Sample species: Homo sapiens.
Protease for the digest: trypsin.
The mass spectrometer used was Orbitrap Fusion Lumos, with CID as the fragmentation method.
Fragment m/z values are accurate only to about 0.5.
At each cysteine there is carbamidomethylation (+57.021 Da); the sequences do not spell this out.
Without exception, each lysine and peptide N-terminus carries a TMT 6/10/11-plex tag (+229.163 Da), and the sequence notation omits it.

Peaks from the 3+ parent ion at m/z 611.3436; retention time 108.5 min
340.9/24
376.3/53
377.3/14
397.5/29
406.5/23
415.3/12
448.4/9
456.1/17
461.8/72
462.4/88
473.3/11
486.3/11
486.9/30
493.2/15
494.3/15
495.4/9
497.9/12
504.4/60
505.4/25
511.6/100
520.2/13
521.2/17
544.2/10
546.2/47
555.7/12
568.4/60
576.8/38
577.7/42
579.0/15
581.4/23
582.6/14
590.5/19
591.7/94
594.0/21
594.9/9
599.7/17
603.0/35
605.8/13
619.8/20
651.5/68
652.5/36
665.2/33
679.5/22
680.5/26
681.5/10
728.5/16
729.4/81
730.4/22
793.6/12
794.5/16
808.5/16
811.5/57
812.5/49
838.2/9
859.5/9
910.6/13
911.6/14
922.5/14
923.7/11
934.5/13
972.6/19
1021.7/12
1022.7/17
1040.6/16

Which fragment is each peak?
376.3 (y1 +K) | 504.4 (y2 +Q) | 651.5 (y3 +F) | 811.5 (y4 +C) | 406.5 (y4++) | 910.6 (y5 +V) | 456.1 (y5++) | 576.8 (y7++ +IE) | 581.4 (b3 +VDH) | 680.5 (b4 +V) | 340.9 (b4++) | 793.6 (b5 +I) | 397.5 (b5++) | 922.5 (b6 +E) | 461.8 (b6++) | 1021.7 (b7 +V) | 511.6 (b7++) | 591.7 (b8++ +C) | 665.2 (b9++ +F) | 377.3 (y1 13C) | 505.4 (y2 13C) | 652.5 (y3 13C) | 681.5 (b4 13C)

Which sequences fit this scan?
VDHVIEVCFQK - 99%

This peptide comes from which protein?
Cullin-4A (CUL4A, Q13619), residues 372 to 382.

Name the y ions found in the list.
y1, y2, y3, y4, y5 and y7.

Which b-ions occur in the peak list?
b3, b4, b5, b6, b7, b8 and b9.